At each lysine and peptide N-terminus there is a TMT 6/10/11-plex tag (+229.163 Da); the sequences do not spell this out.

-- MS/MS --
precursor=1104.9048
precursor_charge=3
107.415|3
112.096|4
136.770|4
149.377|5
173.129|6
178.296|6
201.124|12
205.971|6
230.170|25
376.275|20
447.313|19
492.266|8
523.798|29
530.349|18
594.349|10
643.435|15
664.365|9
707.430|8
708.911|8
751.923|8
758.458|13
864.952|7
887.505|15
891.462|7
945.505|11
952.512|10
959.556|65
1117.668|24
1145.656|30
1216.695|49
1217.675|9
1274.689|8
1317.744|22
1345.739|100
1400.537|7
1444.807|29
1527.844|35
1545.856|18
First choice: KQEDSVAEVTVEDSGESLEDLM[Oxidation]AK, good
Chemical formula: C131[13C]12H237N30[15N]3O53S
Precursor error: +0.8 ppm
Share of listed intensity explained: 84%
Cleavages seen: 11 of 23
Explained peaks: 1345.739: b8; 959.556: b4; 1216.695: b7; 1527.844: b10-H2O; 1145.656: b6; 523.798: b5²⁺; 1444.807: b9; 230.170: tag ion; 1117.668: a6; 1317.744: a8; 376.275: y1; 447.313: y2; 1545.856: b10; 530.349: y3-CH4SO; 643.435: y4-CH4SO; 887.505: y6-CH4SO; 758.458: y5-CH4SO; 201.124: internal VT; 594.349: y3; 664.365: b8-H2O²⁺; 707.430: y4; 173.129: internal VT-CO

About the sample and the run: The sample analysed here came from Canis lupus familiaris. The sample: strain: MDCK-II. The digest was prepared with trypsin. Acquisition instrument: Orbitrap Fusion Lumos.